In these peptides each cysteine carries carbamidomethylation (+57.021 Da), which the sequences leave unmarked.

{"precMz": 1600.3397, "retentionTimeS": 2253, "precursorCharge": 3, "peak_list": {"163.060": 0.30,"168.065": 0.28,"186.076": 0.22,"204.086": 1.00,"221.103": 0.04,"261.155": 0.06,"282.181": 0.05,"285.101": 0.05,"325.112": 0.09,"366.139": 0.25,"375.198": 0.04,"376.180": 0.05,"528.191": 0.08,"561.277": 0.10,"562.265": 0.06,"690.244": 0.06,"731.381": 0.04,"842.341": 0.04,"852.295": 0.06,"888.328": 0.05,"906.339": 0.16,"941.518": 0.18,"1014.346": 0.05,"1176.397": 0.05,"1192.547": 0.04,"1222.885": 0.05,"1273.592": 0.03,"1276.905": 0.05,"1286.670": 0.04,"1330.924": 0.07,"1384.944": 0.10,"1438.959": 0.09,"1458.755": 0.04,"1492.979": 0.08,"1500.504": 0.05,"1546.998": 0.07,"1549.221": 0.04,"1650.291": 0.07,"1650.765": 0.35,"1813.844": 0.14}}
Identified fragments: no assignments
Candidate peptides: no confident match

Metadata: Peptides were produced with trypsin as the protease. Fragmentation mode: HCD.